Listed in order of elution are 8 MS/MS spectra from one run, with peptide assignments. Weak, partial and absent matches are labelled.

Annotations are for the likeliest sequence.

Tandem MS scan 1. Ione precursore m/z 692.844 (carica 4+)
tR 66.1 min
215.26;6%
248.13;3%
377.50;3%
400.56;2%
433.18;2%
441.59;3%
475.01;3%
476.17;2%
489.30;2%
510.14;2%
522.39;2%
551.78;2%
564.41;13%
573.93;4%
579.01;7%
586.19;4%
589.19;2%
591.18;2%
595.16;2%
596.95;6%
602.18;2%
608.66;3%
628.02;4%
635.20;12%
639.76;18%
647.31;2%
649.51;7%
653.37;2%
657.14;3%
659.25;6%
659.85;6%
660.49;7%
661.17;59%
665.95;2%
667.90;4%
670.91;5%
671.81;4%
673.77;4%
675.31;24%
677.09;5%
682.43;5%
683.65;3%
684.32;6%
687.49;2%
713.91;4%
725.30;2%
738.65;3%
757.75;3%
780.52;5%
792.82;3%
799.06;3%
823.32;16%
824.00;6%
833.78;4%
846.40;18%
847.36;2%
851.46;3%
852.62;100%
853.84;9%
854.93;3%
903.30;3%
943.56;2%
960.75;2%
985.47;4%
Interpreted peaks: none made
Leading candidate: no reliable match

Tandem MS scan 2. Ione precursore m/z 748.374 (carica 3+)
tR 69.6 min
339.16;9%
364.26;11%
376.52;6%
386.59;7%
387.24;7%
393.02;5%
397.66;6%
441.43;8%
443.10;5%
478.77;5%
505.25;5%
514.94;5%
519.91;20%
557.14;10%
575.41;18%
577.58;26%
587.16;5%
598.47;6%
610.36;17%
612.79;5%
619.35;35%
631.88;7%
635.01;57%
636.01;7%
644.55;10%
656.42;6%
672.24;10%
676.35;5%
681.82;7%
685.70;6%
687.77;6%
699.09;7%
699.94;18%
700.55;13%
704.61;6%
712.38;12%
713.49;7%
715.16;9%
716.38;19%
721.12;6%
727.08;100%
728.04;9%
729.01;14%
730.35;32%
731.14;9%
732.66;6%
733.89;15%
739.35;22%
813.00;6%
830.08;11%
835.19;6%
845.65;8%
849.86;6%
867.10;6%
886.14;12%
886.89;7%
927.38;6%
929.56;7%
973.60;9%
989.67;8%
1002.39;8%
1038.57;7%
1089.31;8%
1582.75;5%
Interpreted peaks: none made
Leading candidate: unassigned

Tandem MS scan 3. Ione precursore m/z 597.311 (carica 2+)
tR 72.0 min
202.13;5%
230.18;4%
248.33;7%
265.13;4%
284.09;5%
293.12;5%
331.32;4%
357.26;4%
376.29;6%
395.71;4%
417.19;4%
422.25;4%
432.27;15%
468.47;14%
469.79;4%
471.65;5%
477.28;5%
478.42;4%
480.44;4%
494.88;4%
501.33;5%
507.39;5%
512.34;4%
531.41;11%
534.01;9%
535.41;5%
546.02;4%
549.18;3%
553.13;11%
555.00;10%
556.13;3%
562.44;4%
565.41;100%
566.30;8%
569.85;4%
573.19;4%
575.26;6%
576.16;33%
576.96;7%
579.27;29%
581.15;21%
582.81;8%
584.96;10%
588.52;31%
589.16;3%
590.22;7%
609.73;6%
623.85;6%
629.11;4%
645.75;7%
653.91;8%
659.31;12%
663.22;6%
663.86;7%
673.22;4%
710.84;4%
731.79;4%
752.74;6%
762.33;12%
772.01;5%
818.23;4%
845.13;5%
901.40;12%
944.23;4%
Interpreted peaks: none made
Leading candidate: none found

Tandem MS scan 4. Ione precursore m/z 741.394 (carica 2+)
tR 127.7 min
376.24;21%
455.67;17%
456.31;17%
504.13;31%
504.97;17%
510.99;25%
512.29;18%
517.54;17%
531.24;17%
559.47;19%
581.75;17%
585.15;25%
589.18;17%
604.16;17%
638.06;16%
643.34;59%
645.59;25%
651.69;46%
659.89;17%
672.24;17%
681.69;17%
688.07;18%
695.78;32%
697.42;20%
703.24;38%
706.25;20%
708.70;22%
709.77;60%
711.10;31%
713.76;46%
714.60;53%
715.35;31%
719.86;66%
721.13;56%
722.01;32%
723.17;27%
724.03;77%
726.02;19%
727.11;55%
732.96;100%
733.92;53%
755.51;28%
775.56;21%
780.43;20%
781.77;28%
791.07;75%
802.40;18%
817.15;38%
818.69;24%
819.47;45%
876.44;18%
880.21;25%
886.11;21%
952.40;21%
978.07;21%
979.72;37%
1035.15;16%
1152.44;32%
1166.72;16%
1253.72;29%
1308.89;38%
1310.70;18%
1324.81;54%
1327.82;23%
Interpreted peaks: none made
Leading candidate: none found

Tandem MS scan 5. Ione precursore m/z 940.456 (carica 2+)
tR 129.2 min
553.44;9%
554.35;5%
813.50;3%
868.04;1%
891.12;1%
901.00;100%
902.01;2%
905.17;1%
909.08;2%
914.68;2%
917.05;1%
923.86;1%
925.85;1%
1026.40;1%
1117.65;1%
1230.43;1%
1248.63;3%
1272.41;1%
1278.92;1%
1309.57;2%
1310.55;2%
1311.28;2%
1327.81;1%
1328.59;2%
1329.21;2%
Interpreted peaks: none made
Leading candidate: unknown

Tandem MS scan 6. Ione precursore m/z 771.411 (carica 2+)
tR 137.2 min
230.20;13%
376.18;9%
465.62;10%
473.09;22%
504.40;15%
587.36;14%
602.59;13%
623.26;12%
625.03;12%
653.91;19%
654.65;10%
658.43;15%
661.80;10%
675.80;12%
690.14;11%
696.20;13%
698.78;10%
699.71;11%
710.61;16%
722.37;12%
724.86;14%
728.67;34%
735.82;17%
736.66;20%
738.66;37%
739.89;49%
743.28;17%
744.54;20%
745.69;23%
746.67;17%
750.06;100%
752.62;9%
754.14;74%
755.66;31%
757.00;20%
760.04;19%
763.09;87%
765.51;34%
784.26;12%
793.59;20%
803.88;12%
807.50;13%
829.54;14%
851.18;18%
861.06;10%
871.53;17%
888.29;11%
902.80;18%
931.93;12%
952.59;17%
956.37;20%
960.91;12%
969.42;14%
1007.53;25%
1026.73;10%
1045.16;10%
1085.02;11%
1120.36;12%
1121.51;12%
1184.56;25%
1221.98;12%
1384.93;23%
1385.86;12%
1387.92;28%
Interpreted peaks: none made
Leading candidate: unknown

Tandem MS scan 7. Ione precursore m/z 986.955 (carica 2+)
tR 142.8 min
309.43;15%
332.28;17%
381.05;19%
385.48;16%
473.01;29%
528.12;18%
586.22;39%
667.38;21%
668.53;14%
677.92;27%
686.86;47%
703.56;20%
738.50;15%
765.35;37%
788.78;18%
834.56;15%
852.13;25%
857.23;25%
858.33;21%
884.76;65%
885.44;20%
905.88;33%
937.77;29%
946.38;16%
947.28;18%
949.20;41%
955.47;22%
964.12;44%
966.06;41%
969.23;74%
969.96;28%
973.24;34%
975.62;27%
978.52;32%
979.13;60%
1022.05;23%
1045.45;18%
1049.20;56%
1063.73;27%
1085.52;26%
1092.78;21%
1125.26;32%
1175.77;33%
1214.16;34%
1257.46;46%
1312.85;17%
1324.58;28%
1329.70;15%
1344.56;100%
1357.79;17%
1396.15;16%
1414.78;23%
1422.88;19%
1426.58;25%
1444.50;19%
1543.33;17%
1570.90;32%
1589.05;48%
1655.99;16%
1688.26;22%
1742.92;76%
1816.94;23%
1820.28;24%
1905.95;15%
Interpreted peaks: none made
Leading candidate: unassigned

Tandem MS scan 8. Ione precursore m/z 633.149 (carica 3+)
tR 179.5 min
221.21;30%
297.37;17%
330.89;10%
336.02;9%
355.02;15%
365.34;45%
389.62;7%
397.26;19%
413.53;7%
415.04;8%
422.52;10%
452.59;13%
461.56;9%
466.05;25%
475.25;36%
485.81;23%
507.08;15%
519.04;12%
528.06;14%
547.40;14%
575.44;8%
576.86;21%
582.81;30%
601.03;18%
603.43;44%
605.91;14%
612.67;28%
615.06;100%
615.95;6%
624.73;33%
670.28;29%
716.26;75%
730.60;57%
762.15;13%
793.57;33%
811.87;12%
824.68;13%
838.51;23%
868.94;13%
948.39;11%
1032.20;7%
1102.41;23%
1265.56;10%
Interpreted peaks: none made
Leading candidate: no reliable match

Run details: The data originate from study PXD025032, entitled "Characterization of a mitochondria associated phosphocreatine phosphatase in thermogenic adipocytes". The origin of the sample is Mus musculus. The peptides result from digestion with trypsin. The instrument was Orbitrap Fusion Lumos, and the fragmentation method was CID. Fragments were measured at unit resolution, so match them within 0.5 m/z.